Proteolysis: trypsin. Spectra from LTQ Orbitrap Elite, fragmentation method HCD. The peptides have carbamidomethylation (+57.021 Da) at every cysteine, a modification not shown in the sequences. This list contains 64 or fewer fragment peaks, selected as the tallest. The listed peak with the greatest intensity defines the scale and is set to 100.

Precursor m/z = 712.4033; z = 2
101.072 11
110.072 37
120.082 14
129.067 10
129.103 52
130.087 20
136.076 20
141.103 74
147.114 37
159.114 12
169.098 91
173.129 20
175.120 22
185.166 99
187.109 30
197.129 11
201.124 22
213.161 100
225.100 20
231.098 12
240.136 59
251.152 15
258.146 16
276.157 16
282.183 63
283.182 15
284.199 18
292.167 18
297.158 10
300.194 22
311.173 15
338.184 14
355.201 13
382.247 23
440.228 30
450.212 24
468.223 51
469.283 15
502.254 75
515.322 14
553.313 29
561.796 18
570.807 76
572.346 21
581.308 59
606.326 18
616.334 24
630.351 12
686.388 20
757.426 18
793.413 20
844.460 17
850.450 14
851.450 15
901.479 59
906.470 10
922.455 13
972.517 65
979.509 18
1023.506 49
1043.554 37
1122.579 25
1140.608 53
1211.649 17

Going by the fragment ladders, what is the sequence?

Precursor m/z 712.4033, charge 2+, neutral mass 1422.792 Da.

y ions read from the C-terminal end; the starting point is water plus a proton (19.018):
y1 147.114: +128.096 = K
y? 515.322: +368.208 = a gap, not read here
y? 572.346: +57.024 = G
y? 686.388: +114.042 = N
y? 757.426: +71.038 = A
y? 844.460: +87.034 = S
y? 901.479: +57.019 = G
y? 972.517: +71.038 = A
y? 1043.554: +71.037 = A
y? 1140.608: +97.054 = P
y? 1211.649: +71.041 = A
Whole peptide (MH+) minus the last y ion: 212.15 = a mass that would fit L/I + V

b series from the N-terminal end, starting value H+ (1.007):
b2 213.161: +212.154 = a mass that would fit L/I + V
b3 284.199: +71.038 = A

From these steps alone: (212.154 Da)APAAGSANG(368.208 Da)K.

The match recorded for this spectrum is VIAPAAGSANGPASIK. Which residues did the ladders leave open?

The gap of 212.154 is VI, calculated 212.152.
The gap of 368.208 is PASI, calculated 368.206.
Whole peptide: calculated 1422.783 Da, measured 1422.792.

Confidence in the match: 0.99
Annotated peaks: 129.103 y1-H2O | 130.087 y1-NH3 | 147.114 y1 | 185.166 a2 | 213.161 b2 | 240.136 int(APA) | 282.183 int(IAP) | 284.199 b3 | 297.158 int(PAAG) | 311.173 int(APAA) | 515.322 y5 | 570.807 y13^2 | 572.346 y6 | 606.326 y14^2 | 686.388 y7 | 757.426 y8 | 844.460 y9 | 901.479 y10 | 972.517 y11 | 1043.554 y12 | 1140.608 y13 | 1211.649 y14